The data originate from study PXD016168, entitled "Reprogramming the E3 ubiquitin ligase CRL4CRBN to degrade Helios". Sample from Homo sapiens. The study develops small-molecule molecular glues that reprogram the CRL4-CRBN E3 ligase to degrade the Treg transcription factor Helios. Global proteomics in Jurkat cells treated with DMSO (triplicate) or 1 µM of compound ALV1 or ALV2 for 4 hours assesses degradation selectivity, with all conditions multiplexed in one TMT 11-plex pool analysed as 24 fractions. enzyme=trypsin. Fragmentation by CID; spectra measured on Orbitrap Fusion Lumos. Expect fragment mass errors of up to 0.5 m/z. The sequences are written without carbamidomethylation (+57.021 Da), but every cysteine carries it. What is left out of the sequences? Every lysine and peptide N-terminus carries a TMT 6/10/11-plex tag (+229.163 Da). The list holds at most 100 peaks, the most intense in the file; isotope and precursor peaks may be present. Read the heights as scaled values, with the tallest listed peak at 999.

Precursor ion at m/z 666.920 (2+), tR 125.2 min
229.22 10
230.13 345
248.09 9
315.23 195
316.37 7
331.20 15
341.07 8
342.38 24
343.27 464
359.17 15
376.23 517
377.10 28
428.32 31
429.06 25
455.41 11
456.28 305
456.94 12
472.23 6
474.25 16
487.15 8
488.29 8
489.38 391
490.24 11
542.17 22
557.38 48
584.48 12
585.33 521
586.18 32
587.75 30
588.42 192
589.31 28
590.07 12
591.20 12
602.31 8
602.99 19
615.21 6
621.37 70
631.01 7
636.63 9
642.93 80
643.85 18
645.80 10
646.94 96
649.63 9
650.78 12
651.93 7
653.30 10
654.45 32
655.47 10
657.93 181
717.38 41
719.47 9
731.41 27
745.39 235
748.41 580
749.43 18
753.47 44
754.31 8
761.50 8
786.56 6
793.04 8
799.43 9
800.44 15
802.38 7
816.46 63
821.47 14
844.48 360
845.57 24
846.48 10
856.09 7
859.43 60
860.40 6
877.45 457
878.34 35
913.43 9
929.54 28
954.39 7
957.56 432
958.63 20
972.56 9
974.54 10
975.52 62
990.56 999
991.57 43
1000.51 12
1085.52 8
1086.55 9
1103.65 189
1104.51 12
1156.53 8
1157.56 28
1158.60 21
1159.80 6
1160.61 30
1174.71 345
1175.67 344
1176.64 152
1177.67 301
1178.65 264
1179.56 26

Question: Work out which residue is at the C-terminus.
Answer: Lysine (K)

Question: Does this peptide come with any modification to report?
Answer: Modifications to report: none.

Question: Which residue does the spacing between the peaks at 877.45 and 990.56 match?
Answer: Between the peaks lies a gap of 113.11, matching leucine or isoleucine (L/I), for which the residue mass is 113.08.

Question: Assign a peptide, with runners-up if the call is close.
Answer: ILECVIK
Posterior probability: 99%
Close rivals: n/a

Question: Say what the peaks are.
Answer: a1 (315.23); b1 (343.27); y1 (376.23); y1 isotope (377.10); a2 (428.32); b2 (456.28); y2 (489.38); y2 isotope (490.24); a3 (557.38); b3 (585.33); b3 isotope (586.18); y3 (588.42); y3 isotope (589.31); precursor-H2O²⁺ (657.93); a4 (717.38); y4-NH3 (731.41); b4 (745.39); y4 (748.41); y4 isotope (749.43); a5 (816.46); b5 (844.48); b5 isotope (845.57); y5-H2O (859.43); y5-H2O isotope (860.40); y5 (877.45); y5 isotope (878.34); a6 (929.54); b6 (957.56); b6 isotope (958.63); y6 (990.56); y6 isotope (991.57)

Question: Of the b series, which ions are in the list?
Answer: b1, b2, b3, b4, b5 and b6.

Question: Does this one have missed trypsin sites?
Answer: None present.